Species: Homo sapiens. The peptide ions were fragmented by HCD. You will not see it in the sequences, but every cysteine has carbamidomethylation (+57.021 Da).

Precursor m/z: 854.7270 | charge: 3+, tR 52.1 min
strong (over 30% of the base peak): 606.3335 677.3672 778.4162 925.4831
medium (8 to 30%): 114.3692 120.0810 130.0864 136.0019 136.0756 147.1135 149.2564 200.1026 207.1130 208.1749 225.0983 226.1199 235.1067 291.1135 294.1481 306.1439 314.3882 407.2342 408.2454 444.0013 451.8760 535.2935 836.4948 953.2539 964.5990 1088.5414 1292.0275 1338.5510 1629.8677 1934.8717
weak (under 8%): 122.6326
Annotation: 147.1135 = y1 | 294.1481 = y2 | 407.2342 = y3 | 535.2935 = y4 | 606.3335 = y5 | 677.3672 = y6 | 778.4162 = y7 | 925.4831 = y8 | 1088.5414 = y9 | 235.1067 = b2 | 306.1439 = b3 | 130.0864 = y1-NH3 | 207.1130 = a2 | 200.1026 = internal QA | 120.0810 = imm F | 136.0756 = imm Y
Call: SFAVESEHDQAMAAYFTAAQLM(ox)K 99%
Backbone bonds with an ion: 11 of 22; From protein: Cell division cycle protein 16 homolog (CDC16, Q13042); Location: 343-365; Taxon: Homo sapiens; Precursor neutral mass: 2561.159 Da